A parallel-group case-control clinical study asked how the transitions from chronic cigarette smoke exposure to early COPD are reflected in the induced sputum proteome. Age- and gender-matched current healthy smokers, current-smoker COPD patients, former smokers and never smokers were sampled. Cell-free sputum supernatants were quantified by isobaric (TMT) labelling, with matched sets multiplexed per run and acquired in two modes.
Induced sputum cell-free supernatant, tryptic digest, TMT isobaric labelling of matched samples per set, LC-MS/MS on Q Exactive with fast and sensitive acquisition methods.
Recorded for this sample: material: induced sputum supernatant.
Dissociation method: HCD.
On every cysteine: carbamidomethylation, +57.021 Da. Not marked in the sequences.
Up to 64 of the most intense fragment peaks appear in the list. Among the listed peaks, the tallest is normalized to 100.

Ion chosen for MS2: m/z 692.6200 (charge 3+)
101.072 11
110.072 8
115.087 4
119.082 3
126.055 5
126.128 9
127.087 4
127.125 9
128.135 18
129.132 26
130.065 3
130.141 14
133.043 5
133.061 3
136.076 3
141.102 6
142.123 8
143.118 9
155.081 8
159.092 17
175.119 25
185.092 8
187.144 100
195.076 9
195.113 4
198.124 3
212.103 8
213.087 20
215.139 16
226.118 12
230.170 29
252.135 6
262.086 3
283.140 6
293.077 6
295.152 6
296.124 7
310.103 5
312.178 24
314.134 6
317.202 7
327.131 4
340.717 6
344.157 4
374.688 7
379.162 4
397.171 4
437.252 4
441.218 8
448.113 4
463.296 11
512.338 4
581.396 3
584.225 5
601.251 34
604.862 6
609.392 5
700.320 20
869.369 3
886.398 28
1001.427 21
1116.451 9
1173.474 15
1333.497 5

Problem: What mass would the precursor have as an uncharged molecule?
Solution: M = (m/z − 1.00728) × 3 = 2074.838 Da.

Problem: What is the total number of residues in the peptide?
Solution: Peptide length = 17 residues.

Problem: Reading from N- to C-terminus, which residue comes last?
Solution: R (arginine).

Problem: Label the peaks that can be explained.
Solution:
175.119 y1
312.178 y2
441.218 y3
601.251 y4
700.320 y5
886.398 y6
1001.427 y7
1116.451 y8
1173.474 y9
1333.497 y10
215.139 b2
295.152 y2-NH3
584.225 y4-NH3
869.369 y6-NH3
187.144 a2
185.092 int(PD-CO)
212.103 int(NP)
213.087 int(PD)
262.086 int(TC)
296.124 int(PDT-H2O)
314.134 int(PDT)
327.131 int(NPD)
448.113 int(CGN(deam)D)
110.072 imm. H
133.043 imm. C(cam)
159.092 imm. W

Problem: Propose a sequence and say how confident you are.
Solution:
- TINPDTTCGN(deam)DWVCEHR, very strong

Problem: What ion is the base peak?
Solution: m/z 187.144 is identified as a2, representing the first 2 residues (TI), charge 1+, minus CO.